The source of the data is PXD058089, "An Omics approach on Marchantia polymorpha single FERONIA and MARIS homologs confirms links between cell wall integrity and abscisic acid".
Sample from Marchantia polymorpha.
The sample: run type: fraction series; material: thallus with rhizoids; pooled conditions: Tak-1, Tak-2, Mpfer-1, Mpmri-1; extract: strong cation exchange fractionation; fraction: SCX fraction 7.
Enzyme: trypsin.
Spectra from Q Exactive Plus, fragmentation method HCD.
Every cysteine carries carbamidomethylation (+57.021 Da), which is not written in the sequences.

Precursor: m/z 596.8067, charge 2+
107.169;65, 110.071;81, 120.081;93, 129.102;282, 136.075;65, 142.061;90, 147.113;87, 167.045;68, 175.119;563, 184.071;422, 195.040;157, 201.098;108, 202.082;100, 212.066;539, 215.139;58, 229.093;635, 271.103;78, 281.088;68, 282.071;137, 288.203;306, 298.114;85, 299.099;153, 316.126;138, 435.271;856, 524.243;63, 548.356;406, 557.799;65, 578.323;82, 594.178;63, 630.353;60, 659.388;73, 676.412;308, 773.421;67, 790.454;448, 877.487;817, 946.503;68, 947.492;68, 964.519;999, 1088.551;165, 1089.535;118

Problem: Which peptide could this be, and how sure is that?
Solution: NNSSNQIFLR
How sure: near certain

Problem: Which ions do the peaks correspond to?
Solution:
175.119 → y1
288.203 → y2
435.271 → y3
548.356 → y4
676.412 → y5
790.454 → y6
877.487 → y7
964.519 → y8
229.093 → b2
316.126 → b3
659.388 → y5-NH3
773.421 → y6-NH3
946.503 → y8-H2O
947.492 → y8-NH3
212.066 → b2-NH3
298.114 → b3-H2O
299.099 → b3-NH3
201.098 → a2
184.071 → internal-NS-H2O
202.082 → internal-NS
120.081 → F immonium

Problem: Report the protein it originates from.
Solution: Vesicle tethering protein Uso1/P115-like head domain-containing protein (AXG93_4123s1160, A0A176WL33), residues 287 to 296; number of other genes with the same peptide: 1.